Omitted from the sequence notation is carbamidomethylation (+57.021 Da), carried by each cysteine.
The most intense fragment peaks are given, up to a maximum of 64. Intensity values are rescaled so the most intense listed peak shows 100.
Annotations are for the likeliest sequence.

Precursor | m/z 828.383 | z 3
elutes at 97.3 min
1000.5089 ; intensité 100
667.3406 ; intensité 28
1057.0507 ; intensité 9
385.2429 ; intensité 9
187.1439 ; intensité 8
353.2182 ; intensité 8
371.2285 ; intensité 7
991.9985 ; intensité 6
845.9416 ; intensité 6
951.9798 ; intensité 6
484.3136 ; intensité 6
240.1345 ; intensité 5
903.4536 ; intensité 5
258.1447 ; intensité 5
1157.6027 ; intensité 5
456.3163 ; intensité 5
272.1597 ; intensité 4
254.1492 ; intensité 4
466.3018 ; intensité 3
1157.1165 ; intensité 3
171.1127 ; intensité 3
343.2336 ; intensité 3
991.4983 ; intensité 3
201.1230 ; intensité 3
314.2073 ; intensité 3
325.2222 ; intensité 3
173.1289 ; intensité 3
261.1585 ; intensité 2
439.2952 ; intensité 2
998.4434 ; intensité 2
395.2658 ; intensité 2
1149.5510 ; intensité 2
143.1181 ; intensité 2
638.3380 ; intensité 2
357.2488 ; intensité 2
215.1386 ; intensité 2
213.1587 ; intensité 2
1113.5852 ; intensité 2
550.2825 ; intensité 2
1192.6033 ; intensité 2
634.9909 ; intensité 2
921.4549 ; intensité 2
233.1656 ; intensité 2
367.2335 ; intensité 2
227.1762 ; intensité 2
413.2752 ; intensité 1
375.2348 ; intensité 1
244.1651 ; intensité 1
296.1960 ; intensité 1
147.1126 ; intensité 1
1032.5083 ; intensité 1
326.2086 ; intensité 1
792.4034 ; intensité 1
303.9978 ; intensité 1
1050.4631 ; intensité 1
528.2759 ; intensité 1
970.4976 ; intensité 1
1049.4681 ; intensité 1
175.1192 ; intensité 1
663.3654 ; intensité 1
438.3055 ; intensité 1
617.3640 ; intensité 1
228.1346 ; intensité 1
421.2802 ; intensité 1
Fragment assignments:
147.1126,y1 +K
550.2825,y5
663.3654,y6 +L
792.4034,y7 +E
921.4549,y8 +E
1149.5510,y10 +DL
903.4536,y8-18
Leading candidate: ENSLLGEDDDFVDLEELSSQTK 90%
Modified residues: none; Intensity explained: 5%; Backbone bonds with an ion: 6 of 21; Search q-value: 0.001; Source protein: Oxidation resistance protein 1 (NCOA7, F1MP72); Residues: 405-426; Species: Bos taurus; Stretches of unproven order: E1-V12, D13-L14, S18-T21
Likely co-fragmented peptide: VASLLPPDFQSSLERPELELSR (3+), giving b2 171.1127, y1 175.1192, b3 258.1447, b4 371.2285, y3 375.2348, b5 484.3136, y5 617.3640

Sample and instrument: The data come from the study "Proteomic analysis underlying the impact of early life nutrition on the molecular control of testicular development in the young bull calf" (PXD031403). Source organism: Bos taurus. Conditions of this sample: material: testes parenchyma. Cleaved with trypsin. Instrument: Q Exactive; fragmentation: HCD.